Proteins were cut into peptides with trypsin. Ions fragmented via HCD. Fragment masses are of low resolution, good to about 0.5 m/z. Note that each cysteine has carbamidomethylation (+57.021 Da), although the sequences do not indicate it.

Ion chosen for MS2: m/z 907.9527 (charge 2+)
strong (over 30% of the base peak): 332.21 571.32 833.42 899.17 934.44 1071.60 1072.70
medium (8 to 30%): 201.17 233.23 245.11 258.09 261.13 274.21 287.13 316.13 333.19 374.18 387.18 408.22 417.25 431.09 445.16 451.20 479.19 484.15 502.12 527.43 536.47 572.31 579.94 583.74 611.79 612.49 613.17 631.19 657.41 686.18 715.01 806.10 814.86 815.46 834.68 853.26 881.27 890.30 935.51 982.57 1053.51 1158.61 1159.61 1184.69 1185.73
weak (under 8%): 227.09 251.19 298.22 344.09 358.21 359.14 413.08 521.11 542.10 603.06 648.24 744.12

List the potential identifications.
ADAEDELHTFDALLVR
Assignment confidence: very strong

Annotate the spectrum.
b3 at 258.09, y2 at 274.21, a4 at 359.14, y3 or b4 at 387.18, b5-18 at 484.15, b5 at 502.12, y9(2+) at 536.47, y5 at 571.32, y5 M+1 at 572.31, a6 at 603.06, b6-18 at 613.17, b6 at 631.19, y11-18(2+) at 648.24, y11(2+) at 657.41, y12(2+) or b13(2+) at 715.01, b7 at 744.12, y14(2+) at 814.86, y7-18 at 815.46, y7 at 833.42, b8 at 881.27, precursor-18(2+) at 899.17, y8 at 934.44, y8 M+1 at 935.51, y9-18 at 1053.51, y9 at 1071.60, y9 M+1 at 1072.70, y10 at 1184.69, y10 M+1 at 1185.73

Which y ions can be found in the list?
y2, y5, y7, y8, y9, y10, y11 and y14.

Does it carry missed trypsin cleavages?
None were missed.

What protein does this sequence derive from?
D-3-phosphoglycerate dehydrogenase (serA, P35136), residues 32 to 47.